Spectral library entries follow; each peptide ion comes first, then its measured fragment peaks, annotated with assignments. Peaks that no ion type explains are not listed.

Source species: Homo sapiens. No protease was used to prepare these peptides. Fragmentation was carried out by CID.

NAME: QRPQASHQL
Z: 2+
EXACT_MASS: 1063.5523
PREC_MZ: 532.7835
Mass         Abund        assignment
242.149      23.5         y2-H2O
243.133      11.7         y2-NH3
260.160      6.7          y2
266.124      3.8          HQ internal
267.156      8.8          b2-H2O
268.140      13.6         b2-NH3
285.166      7.9          b2
394.201      7.4          b7-H2O++
394.697      6.4          b7-NH3++
397.218      8.4          y3
403.206      24.2         b7++
458.230      30.5         b8-H2O++
458.723      82.7         b8-NH3++
467.236      100.0        b8++
484.251      4.9          y4
510.282      2.7          b4
555.289      3.5          y5
564.291      2.8          b5-NH3
581.313      9.9          b5
649.305      3.6          PQASHQ internal
651.323      5.7          b6-NH3
668.346      11.1         b6
780.399      35.9         y7
787.395      14.0         b7-H2O
788.379      33.5         b7-NH3
805.405      47.4         b7
How sure: very strong